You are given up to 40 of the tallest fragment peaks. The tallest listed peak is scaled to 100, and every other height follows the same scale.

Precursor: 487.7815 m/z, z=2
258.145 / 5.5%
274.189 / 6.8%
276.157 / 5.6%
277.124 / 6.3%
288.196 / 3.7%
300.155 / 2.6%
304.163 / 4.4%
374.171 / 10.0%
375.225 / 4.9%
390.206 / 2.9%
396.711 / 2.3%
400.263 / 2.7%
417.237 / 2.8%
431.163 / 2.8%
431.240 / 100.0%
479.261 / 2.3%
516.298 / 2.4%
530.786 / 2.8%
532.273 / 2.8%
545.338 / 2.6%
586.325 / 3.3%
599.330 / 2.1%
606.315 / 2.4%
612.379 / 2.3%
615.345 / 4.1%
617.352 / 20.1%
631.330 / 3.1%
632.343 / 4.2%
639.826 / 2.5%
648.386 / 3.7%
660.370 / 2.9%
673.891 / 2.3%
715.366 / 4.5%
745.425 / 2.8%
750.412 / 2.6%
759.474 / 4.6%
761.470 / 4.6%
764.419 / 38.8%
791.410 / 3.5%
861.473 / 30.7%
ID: LPFEIVEK (prob. 99%)
Mods: none
Elemental formula: C47H75N9O13
Theoretical neutral mass: 973.5484 Da
Precursor error: +0.0 ppm
Bond coverage: 5 of 7
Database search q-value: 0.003
Residues whose order the peaks leave open: E4-I5, E7-K8
Labelled peaks: 258.15 y2-H2O | 276.16 y2 | 374.17 int PFE | 375.23 y3 | 390.21 int FEI | 431.24 y7²⁺ | 586.33 int PFEIV | 617.35 y5 | 715.37 int PFEIVE | 764.42 y6 | 861.47 y7

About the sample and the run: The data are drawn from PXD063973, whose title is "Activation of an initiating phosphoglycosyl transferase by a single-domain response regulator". Species: Myxococcus xanthus DK 1622. Sample details: strain: DK1622 background; material: cells. The protease used was trypsin. Spectra were recorded on Orbitrap Exploris 480 using HCD fragmentation.